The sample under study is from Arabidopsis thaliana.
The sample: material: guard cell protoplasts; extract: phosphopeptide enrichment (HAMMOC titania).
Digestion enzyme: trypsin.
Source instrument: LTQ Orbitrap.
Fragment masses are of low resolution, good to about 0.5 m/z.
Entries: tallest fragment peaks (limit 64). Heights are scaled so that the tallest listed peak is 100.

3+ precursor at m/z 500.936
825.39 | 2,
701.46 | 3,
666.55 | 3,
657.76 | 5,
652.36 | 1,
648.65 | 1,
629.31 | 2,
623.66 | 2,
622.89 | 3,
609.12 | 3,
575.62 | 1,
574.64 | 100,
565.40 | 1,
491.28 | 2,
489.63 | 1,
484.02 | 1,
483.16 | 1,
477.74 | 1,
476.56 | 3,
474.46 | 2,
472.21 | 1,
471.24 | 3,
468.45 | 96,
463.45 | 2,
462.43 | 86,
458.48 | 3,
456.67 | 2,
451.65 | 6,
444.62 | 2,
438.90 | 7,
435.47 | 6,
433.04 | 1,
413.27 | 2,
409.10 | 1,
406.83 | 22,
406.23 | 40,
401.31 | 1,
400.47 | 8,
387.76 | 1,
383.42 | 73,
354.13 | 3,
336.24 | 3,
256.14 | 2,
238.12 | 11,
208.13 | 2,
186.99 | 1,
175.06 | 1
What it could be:
1. VSS(ph)PPKPVSAAPKR - confident
Mods: phosphorylation on S3
Formula: C63H110N19O21P
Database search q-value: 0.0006
Neutral mass: 1499.786 Da
Residues the ladder does not order: P4-K6, P7-V8, S9-A11, P12-R14
Assignments: y3 +PKR = 400.47 | y6 +SAA = 629.31 | y8^2 +PV = 413.27 | y11^2 +PPK = 574.64 | y11^3 = 383.42 | y12^2 +S(ph) = 657.76 | y13^2 +S = 701.46 | b3 +VSS(ph) = 354.13 | y12-H3PO4^2 = 609.12 | b3-H2O = 336.24 | precursor-H3PO4^3 = 468.45 | y3 13C = 401.31